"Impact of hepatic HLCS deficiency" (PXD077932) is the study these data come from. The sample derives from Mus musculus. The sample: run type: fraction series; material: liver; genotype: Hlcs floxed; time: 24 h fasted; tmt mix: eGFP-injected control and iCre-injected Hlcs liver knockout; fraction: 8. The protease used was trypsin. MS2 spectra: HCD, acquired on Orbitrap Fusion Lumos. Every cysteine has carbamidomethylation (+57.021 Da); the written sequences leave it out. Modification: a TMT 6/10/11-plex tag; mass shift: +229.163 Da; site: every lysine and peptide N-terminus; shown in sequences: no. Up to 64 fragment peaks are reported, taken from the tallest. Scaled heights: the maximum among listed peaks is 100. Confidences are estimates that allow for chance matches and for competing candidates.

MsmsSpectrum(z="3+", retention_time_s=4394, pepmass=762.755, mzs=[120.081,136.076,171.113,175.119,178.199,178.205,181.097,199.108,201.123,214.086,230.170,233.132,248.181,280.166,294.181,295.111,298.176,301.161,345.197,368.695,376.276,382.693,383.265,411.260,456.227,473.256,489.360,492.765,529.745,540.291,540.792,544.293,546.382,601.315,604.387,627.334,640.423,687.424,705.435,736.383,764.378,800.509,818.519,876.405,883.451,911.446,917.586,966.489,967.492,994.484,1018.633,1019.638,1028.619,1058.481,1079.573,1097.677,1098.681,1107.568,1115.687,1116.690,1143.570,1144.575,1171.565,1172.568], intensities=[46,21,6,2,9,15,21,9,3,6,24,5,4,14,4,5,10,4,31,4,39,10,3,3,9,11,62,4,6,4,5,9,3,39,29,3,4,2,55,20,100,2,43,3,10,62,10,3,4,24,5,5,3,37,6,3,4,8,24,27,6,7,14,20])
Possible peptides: {"N[Deamidated]QAGYFM[Oxidation]LPTVITDIK": "99%"}
Chemical formula: C99[13C]8H170N20[15N]2O30S; Theoretical neutral mass: 2285.2383 Da; Intensity explained: 89%; Measured neutral mass: 2285.243 Da
Fragment matches: imm. F = 120.08; imm. Y = 136.08; int PT-CO = 171.11; int PT-H2O = 181.10; int PT = 199.11; int TV = 201.12; cleaved tag = 230.17; int PTV-H2O = 280.17; y_3-NH3++ = 294.18; int FM[Oxidation] = 295.11; int PTV = 298.18; b_1+ = 345.20; y_1+ = 376.28; int LPTV = 411.26; b_2-NH3+ = 456.23; b_2+ = 473.26; y_2+ = 489.36; b_3+ = 544.29; b_4+ = 601.32; y_3+ = 604.39; int PTVITD = 627.33; y_4-H2O+ = 687.42; y_4+ = 705.44; a_5+ = 736.38; b_5+ = 764.38; y_5-H2O+ = 800.51; y_5+ = 818.52; a_6+ = 883.45; b_6+ = 911.45; y_6+ = 917.59; b_7-CH4SO+ = 994.48; y_7+ = 1018.63; y_7+ M+1 = 1019.64; b_7+ = 1058.48; y_8-H2O+ = 1097.68; y_8-H2O+ M+1 = 1098.68; b_8-CH4SO+ = 1107.57; y_8+ = 1115.69; y_8+ M+1 = 1116.69; a_8+ = 1143.57; a_8+ M+1 = 1144.58; b_8+ = 1171.57; b_8+ M+1 = 1172.57